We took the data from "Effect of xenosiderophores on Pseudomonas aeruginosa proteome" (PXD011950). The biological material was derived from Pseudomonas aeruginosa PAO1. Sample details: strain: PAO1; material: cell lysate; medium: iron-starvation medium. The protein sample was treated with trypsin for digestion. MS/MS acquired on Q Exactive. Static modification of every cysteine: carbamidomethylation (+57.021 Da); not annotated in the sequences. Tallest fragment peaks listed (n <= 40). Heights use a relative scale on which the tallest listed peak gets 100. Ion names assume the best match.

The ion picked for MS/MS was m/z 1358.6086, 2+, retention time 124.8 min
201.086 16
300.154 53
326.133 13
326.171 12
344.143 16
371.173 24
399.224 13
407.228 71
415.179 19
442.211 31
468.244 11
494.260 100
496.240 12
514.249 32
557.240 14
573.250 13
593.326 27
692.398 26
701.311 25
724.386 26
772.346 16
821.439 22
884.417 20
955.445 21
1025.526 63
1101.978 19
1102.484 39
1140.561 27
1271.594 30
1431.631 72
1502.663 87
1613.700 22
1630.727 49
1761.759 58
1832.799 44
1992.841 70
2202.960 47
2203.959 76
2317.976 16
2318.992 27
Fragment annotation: int AE 201.086, b3 300.154, int EVD-H2O 326.133, int DPI 326.171, int EVD 344.143, int PIC 371.173, b4 399.224, y3 407.228, int AEVD 415.179, int PICA 442.211, y4 494.260, b5-H2O 496.240, b5 514.249, int PICAM 573.250, y5 593.326, y6 692.398, int PICAMQ 701.311, b7 724.386, y7 821.439, b8 884.417, b9 955.445, y9 1025.526, y19^2+ 1101.978, y19^2+ M+1 1102.484, y10 1140.561, y11 1271.594, y12 1431.631, y13 1502.663, y14-NH3 1613.700, y14 1630.727, y15 1761.759, y16 1832.799, y17 1992.841, y19 2202.960, y19 M+1 2203.959, y20 2317.976, y20 M+1 2318.992
ID: VAEVDPICAMQACMDGFEVVSPYK [secure]
Calculated mass: 2715.2053 Da
Explained intensity: 97%
Cleavages seen: 17 of 23
From protein: Adenosylhomocysteinase (ahcY, Q9I685)
Organism: Pseudomonas aeruginosa
Residues whose order the peaks leave open: V1-E3, P6-I7, G16-F17, P22-K24